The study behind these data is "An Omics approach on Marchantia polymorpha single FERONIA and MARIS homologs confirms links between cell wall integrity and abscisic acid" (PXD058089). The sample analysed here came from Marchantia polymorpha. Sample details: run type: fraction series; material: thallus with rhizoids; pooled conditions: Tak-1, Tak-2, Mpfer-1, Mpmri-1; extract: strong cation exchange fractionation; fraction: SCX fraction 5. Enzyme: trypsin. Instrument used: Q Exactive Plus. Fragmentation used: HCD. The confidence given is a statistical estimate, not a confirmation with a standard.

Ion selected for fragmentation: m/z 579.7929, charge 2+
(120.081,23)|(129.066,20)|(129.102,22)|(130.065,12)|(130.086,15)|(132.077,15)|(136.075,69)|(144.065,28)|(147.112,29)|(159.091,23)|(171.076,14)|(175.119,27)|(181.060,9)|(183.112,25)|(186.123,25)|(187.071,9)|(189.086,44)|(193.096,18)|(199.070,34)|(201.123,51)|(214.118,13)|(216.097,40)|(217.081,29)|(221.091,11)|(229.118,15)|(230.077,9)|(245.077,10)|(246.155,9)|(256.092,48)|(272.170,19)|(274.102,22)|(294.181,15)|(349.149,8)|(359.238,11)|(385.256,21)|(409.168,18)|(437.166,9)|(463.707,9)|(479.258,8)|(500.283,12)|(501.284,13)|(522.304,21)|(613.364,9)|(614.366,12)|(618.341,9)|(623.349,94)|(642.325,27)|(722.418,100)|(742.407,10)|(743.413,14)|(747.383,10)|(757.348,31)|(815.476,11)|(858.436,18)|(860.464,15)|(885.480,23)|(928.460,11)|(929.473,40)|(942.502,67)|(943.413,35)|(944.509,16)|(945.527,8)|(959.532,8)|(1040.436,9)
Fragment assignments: 175.119: y1+ +R | 246.155: y2+ +A | 359.238: y3+ +L | 522.304: y4+ +Y | 623.349: y5+ +T | 722.418: y6+ +V | 885.480: y7+ +Y | 942.502: y8+ +G | 217.081: b2+ +DT | 274.102: b3+ +G | 437.166: b4+ +Y | 199.070: b2-H2O+ | 256.092: b3-H2O+ | 189.086: a2+ | 409.168: a4+ | 183.112: int VT-H2O | 193.096: int GY-CO | 201.123: int VT | 221.091: int GY | 136.075: Y immonium
Peptide: DTGYVTYLAR
Match probability: 99%
Elemental formula: C52H79N13O17
Calculated monoisotopic mass: 1157.5717 Da
Error: -0.4 ppm
Explained intensity: 50%
Taxon: Marchantia polymorpha
Measured neutral mass: 1157.571 Da
Residues whose order the peaks leave open: D1-T2